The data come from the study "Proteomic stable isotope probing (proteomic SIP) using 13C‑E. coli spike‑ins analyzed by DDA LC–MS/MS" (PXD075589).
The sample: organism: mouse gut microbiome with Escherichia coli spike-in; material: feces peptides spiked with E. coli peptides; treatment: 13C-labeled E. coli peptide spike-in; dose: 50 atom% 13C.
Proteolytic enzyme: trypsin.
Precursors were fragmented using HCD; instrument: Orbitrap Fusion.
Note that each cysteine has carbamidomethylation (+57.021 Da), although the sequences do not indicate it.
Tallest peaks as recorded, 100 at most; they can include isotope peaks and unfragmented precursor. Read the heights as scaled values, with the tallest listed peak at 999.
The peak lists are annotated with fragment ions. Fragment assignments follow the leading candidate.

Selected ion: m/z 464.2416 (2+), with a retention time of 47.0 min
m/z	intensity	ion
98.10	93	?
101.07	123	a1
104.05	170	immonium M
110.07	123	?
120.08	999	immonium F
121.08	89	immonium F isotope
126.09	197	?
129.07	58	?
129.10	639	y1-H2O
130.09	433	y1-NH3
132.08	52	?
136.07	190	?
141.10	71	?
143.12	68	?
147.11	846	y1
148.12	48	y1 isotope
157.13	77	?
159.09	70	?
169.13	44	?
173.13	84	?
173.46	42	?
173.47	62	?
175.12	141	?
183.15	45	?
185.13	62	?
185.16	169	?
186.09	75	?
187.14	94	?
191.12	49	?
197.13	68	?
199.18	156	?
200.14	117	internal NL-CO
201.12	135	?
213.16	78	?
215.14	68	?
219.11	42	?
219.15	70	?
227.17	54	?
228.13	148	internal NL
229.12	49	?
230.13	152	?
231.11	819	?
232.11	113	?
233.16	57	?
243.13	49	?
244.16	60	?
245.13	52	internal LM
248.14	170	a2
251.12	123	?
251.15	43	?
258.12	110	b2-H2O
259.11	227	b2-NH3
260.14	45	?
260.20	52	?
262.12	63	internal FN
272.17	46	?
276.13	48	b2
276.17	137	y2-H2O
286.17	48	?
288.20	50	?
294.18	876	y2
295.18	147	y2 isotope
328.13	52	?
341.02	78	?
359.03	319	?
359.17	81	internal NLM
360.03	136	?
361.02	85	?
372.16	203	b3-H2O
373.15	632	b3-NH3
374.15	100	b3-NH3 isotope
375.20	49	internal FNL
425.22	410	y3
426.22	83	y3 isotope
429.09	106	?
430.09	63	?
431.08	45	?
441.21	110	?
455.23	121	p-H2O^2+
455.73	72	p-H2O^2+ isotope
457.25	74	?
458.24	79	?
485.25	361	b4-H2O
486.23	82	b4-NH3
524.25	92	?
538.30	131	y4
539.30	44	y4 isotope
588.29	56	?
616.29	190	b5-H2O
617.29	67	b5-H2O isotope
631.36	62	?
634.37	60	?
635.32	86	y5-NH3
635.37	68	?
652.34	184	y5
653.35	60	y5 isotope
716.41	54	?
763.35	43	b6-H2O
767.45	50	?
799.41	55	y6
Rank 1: QFNLMFK (0.99)
Modifications: none
Molecular formula: C44H66N10O10S
Calculated mass: 926.4684 Da
Backbone bonds with an ion: 6 of 6
Measured neutral mass: 926.469 Da
Stretches of unproven order: none